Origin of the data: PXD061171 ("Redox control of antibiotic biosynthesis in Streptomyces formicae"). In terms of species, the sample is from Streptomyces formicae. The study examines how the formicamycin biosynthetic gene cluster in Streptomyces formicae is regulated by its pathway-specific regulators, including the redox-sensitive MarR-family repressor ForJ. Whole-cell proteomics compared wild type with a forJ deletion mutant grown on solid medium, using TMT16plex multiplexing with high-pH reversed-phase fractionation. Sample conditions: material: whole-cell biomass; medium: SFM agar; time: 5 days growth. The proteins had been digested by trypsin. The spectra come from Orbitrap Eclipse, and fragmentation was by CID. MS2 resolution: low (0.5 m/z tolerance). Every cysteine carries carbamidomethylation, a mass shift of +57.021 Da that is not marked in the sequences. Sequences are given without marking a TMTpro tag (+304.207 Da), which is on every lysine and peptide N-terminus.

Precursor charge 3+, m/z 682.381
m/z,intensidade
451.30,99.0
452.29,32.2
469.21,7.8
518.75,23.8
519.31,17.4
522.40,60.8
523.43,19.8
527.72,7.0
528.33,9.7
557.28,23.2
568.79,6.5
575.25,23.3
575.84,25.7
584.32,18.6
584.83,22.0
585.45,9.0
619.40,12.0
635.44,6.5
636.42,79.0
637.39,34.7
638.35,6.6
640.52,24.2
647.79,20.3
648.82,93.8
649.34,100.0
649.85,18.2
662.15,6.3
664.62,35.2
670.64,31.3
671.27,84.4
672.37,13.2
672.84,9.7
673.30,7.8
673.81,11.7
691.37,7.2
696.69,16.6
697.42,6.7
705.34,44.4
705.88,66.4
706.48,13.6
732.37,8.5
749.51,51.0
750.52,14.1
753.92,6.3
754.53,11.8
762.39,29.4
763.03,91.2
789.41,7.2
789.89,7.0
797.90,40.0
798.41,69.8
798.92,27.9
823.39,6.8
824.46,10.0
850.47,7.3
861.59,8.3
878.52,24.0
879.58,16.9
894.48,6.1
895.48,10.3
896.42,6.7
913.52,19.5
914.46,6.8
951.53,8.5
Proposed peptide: HDQPNGTLELNAK (0.99)
Mods: only the fixed ones
Formula: C76[13C]14H147N21[15N]4O28
Bond coverage: 7 of 12
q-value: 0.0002
Protein: TldE/PmbA family protein, Actinobacterial subgroup (KY5_1722, A0A291Q4N7)
Protein positions: 170-182
Organism: Streptomyces formicae
Observed mass: 2044.121 Da
Fragment assignments: 451.30: y1 +K | 522.40: y2 +A | 636.42: y3 +N | 749.51: y4 +L | 878.52: y5 +E | 557.28: b2 +HD | 527.72: b7(2+) | 584.32: b8(2+) +L | 648.82: b9(2+) +E | 705.34: b10(2+) +L | 762.39: b11(2+) +N | 798.41: b12(2+) +A | 619.40: y3-NH3 | 575.25: y8(2+) or b8-H2O(2+) | 452.29: y1 isotope | 523.43: y2 isotope | 637.39: y3 isotope | 750.52: y4 isotope | 879.58: y5 isotope